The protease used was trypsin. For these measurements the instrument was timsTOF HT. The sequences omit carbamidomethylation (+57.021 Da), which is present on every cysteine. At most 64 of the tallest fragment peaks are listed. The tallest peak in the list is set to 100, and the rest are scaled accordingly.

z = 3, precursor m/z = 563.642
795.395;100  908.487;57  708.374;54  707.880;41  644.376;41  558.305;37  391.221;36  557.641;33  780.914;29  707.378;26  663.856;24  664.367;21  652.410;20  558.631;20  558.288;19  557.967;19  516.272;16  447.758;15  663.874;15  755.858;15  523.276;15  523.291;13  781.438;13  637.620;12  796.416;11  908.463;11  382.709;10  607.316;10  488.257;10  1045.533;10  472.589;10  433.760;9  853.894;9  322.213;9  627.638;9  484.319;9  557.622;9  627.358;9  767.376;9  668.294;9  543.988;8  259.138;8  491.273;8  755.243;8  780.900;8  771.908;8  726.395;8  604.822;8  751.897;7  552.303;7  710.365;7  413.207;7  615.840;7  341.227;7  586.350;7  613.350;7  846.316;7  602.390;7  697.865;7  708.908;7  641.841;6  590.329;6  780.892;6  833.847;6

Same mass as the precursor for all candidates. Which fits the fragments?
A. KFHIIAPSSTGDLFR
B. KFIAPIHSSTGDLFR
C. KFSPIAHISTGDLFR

It's C: KFSPIAHISTGDLFR. The b and y ion matches total 7 for A, 7 for B and 14 for C.

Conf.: very strong
Annotated peaks: 382.709 b7-NH3++; 391.221 b7++; 447.758 b8++; 491.273 b9++; 523.276 y9++; 557.641 p-H2O+++; 557.967 p-NH3+++; 558.305 p-NH3+++ iso1; 607.316 y5; 627.358 b6-NH3; 644.376 b6; 663.856 y12++; 707.378 y13++; 707.880 y13++ iso1; 708.374 y6; 771.908 y14-H2O++; 780.914 y14++; 781.438 b7; 795.395 y7; 908.487 y8; 1045.533 y9